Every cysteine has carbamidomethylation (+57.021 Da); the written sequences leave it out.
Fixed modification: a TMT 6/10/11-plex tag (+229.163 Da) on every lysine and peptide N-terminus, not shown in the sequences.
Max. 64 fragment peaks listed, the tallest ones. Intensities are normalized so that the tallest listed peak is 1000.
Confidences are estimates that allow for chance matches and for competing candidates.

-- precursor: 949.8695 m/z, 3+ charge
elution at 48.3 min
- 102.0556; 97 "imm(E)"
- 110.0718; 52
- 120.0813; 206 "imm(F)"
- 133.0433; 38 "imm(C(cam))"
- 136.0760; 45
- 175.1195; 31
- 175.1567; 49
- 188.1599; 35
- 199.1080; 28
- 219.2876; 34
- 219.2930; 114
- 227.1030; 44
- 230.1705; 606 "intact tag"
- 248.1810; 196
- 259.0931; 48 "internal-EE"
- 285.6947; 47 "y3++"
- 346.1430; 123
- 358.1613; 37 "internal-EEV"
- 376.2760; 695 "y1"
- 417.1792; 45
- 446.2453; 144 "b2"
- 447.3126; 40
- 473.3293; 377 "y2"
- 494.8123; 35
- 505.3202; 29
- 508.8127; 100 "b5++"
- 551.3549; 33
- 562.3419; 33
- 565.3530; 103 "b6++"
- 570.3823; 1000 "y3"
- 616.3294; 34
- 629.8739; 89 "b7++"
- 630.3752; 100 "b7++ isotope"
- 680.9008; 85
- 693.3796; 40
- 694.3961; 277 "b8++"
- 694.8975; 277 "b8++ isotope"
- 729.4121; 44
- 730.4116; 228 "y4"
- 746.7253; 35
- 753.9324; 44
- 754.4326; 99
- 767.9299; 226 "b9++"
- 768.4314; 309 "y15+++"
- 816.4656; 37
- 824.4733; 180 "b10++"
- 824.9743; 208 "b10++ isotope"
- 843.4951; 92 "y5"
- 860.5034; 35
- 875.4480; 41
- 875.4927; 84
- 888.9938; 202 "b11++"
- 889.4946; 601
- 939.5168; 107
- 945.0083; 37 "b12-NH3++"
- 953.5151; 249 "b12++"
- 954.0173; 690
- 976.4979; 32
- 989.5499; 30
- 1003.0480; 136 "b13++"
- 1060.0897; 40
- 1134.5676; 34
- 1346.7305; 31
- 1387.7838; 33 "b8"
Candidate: TDVNKIEEFLEEVLCPPK (confident, 99%)
Theoretical neutral mass: 2846.5708 Da
Error: +5.6 ppm
Share of listed intensity explained: 66%
Cleavages seen: 15 of 17
Measured neutral mass: 2846.587 Da

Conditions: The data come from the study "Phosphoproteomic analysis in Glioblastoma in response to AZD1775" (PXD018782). Source species: Homo sapiens. Enzyme used for proteolysis: trypsin. The experiment used HCD for fragmentation.